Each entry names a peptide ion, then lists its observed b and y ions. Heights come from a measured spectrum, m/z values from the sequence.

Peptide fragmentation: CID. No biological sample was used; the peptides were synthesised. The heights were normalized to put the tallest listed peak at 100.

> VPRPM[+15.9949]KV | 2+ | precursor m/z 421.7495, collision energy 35
197.128:2 [b2];
246.181:7 [y2];
323.689:4 [y5^2+];
353.230:6 [b3];
363.210:64 [b6^2+];
372.215:100 [y6^2+];
393.217:32 [y3];
490.269:4 [y4];
597.318:15 [b5];
646.370:4 [y5];
725.413:6 [b6];
743.423:16 [y6]

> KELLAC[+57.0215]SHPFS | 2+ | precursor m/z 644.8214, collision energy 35
253.118:3 [y2];
258.145:5 [b2];
350.171:34 [y3];
371.229:7 [b3];
470.239:10 [b8^2+];
484.313:10 [b4];
487.230:3 [y4];
516.253:2 [y9^2+];
518.766:8 [b9^2+];
555.350:10 [b5];
574.262:8 [y5];
580.774:1 [y10^2+];
592.300:73 [b10^2+];
715.381:6 [b6];
734.293:17 [y6];
802.413:5 [b7];
805.330:35 [y7];
918.414:19 [y8];
939.472:100 [b8];
1031.498:25 [y9];
1160.541:26 [y10]

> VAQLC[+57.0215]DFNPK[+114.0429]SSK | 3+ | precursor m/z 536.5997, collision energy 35
171.113:14 [b2];
234.145:2 [y2];
299.171:21 [b3];
321.177:10 [y3];
330.687:37 [y5^2+];
387.709:14 [y6^2+];
412.255:15 [b4];
461.243:24 [y7^2+];
518.757:21 [y8^2+];
563.315:4 [y4];
572.286:7 [b5];
598.772:45 [y9^2+];
644.311:2 [b10^2+];
655.314:99 [y10^2+];
660.367:46 [y5];
687.313:17 [b6];
719.343:100 [y11^2+];
754.862:40 [y12^2+];
774.410:10 [y6];
834.381:8 [b7];
921.479:2 [y7];
948.424:5 [b8];
1036.506:2 [y8];
1196.536:1 [y9]

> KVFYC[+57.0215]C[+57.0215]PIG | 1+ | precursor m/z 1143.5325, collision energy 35
446.207:9 [y4];
538.302:6 [b4];
606.237:7 [y5];
698.333:24 [b5];
769.301:5 [y6];
858.364:99 [b6];
916.369:14 [y7];
955.416:10 [b7];
1015.438:5 [y8];
1068.500:100 [b8]

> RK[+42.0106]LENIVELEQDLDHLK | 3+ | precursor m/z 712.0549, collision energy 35
260.197:5 [y2];
285.174:2 [b4^2+];
327.214:5 [b2];
342.195:7 [b5^2+];
370.701:1 [y6^2+];
397.256:27 [y3];
398.737:40 [b6^2+];
434.730:9 [y7^2+];
440.298:9 [b3];
448.272:24 [b7^2+];
499.251:12 [y8^2+];
512.283:60 [y4];
555.793:27 [y9^2+];
569.341:27 [b4];
620.314:15 [y10^2+];
625.367:33 [y5];
633.856:15 [b10^2+];
669.849:16 [y11^2+];
683.383:54 [b5];
697.886:11 [b11^2+];
726.391:2 [y12^2+];
740.394:40 [y6];
755.399:14 [b12^2+];
783.412:7 [y13^2+];
796.468:100 [b6];
811.941:4 [b13^2+];
847.933:3 [y14^2+];
868.452:65 [y7];
869.455:29 [b14^2+];
895.536:60 [b7];
904.475:2 [y15^2+];
937.984:49 [b15^2+];
989.528:4 [y16^2+];
994.526:69 [b16^2+];
997.495:63 [y8];
1024.579:68 [b8];
1110.579:31 [y9];
1137.663:20 [b9];
1239.622:40 [y10];
1266.705:10 [b10];
1338.690:7 [y11];
1737.902:2 [b14]

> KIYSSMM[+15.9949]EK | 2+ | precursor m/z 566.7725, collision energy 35
242.186:6 [b2];
246.644:4 [b4^2+];
276.155:1 [y2];
405.250:5 [b3];
423.191:2 [y3];
492.282:2 [b4];
493.720:2 [b8^2+];
502.725:2 [y8^2+];
554.231:6 [y4];
641.263:7 [y5];
710.354:2 [b6];
728.295:22 [y6];
857.390:4 [b7];
891.359:100 [y7];
986.432:9 [b8];
1004.443:60 [y8]

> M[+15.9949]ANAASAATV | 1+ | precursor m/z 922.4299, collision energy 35
333.123:1 [b3];
404.160:2 [b4];
475.197:17 [b5];
519.277:8 [y6];
562.229:19 [b6];
590.314:2 [y7];
633.266:27 [b7];
704.303:91 [b8];
775.394:2 [y9];
805.351:100 [b9]

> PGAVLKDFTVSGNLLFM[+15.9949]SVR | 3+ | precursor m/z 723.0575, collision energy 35
226.119:3 [b3];
274.187:5 [y2];
325.187:10 [b4];
328.165:3 [y5^2+];
341.200:2 [b7^2+];
361.219:14 [y3];
384.707:3 [y6^2+];
414.734:1 [b8^2+];
438.271:17 [b5];
441.249:3 [y7^2+];
465.258:2 [b9^2+];
498.271:2 [y8^2+];
508.255:23 [y4];
514.792:6 [b10^2+];
526.781:2 [y9^2+];
558.308:9 [b11^2+];
566.366:5 [b6];
570.298:8 [y10^2+];
586.819:6 [b12^2+];
619.832:6 [y11^2+];
643.841:13 [b13^2+];
655.323:100 [y5];
670.356:3 [y12^2+];
681.393:5 [b7];
700.383:70 [b14^2+];
743.890:3 [y13^2+];
756.925:35 [b15^2+];
768.407:84 [y6];
801.403:2 [y14^2+];
828.461:6 [b8];
830.459:11 [b16^2+];
865.451:8 [y15^2+];
881.491:14 [y7];
903.977:7 [b17^2+];
921.993:6 [y16^2+];
929.509:10 [b9];
947.493:12 [b18^2+];
971.527:4 [y17^2+];
995.534:9 [y8];
997.027:10 [b19^2+];
1007.046:3 [y18^2+];
1028.578:19 [b10];
1035.556:6 [y19^2+];
1052.556:12 [y9];
1115.609:5 [b11];
1139.588:14 [y10];
1172.631:4 [b12];
1286.674:2 [b13];
1399.758:1 [b14]

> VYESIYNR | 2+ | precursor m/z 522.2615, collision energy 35
175.119:1 [y1];
263.139:46 [b2];
289.162:10 [y2];
391.196:4 [y6^2+];
392.182:18 [b3];
452.225:65 [y3];
472.727:10 [y7^2+];
479.214:7 [b4];
565.309:11 [y4];
592.298:21 [b5];
652.341:50 [y5];
755.361:3 [b6];
781.384:100 [y6];
944.447:7 [y7]

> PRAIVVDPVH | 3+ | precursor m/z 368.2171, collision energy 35
156.077:100 [y1];
176.603:4 [y3^2+];
219.645:8 [b4^2+];
234.116:15 [y4^2+];
254.161:4 [b2];
255.145:48 [y2];
269.179:61 [b5^2+];
283.650:53 [y5^2+];
318.713:64 [b6^2+];
325.198:11 [b3];
333.184:19 [y6^2+];
352.198:74 [y3];
376.227:30 [b7^2+];
389.727:3 [y7^2+];
424.753:8 [b8^2+];
438.282:69 [b4];
467.225:100 [y4];
474.287:17 [b9^2+];
503.296:8 [y9^2+];
537.351:100 [b5];
566.293:61 [y5];
636.419:6 [b6];
665.362:2 [y6];
751.446:2 [b7]